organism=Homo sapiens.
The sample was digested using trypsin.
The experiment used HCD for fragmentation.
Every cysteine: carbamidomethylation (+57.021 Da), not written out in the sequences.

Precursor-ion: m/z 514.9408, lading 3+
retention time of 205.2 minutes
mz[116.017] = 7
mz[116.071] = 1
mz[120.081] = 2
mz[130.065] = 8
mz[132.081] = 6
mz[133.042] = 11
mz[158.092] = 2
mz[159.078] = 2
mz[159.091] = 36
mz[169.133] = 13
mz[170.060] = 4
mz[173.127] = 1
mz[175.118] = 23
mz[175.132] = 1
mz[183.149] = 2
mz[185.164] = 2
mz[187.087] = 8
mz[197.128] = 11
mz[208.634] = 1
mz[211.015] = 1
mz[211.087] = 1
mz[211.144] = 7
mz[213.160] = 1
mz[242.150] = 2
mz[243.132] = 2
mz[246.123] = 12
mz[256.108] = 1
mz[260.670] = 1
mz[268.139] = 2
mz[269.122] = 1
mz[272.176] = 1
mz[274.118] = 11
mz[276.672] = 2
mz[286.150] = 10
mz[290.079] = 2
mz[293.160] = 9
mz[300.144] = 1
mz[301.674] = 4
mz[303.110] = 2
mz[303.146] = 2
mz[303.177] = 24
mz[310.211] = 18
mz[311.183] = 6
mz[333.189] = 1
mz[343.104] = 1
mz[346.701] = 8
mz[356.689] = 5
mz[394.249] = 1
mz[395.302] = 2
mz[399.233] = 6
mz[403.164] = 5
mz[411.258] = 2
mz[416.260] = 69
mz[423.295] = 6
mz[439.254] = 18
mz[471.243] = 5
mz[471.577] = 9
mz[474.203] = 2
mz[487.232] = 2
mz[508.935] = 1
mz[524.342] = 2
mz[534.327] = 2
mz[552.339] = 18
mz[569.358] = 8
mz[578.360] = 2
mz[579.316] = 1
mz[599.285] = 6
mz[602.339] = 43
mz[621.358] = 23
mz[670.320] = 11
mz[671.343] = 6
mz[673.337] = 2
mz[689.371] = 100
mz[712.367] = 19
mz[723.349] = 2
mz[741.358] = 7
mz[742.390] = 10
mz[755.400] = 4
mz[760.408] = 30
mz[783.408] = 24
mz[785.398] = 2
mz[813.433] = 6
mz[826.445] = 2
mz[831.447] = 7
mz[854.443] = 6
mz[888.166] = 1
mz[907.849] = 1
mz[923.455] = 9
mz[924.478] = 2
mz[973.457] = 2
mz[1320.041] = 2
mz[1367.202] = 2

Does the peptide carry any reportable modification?
Negative.

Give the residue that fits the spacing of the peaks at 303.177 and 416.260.
Observed 113.083, residue mass 113.084, matched to leucine or isoleucine (L/I).

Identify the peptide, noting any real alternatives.
IPVLECAASWLQR [98%]

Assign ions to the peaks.
imm. C(cam) (133.04); y1-17 (158.09); int(AS) (159.08); imm. W (159.09); int(PV-28) (169.13); y1 (175.12); a2 (183.15); int(VL-28) (185.16); int(PV) (197.13); y3(2+) (208.63); b2 (211.14); int(VL) (213.16); int(LQ) (242.15); int(LE) (243.13); int(SW-28) (246.12); int(SW-18) (256.11); int(SW) (274.12); y2-17 (286.15); int(EC) (290.08); y4-17(2+) (293.16); y4(2+) (301.67); int(CAA) (303.11); y2 (303.18); b3 (310.21); a4 (395.30); y3-17 (399.23); int(LEC) (403.16); y3 (416.26); b4 (423.30); int(PVLE) (439.25); int(LECA) (474.20); y8-18(2+) (487.23); parent-18(3+) (508.94); a5 (524.34); b5-18 (534.33); b5 (552.34); int(PVLEC) (599.29); y4 (602.34); int(PVLECA) (670.32); y5 (689.37); b6 (712.37); y6-18 (742.39); y6 (760.41); b7 (783.41); y7-18 (813.43); a8 (826.45); y7 (831.45); b8 (854.44); b9-18 (923.46); y8-18 (973.46)

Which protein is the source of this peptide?
Integrator complex subunit 15 (INTS15, Q96N11), residues 127 to 139.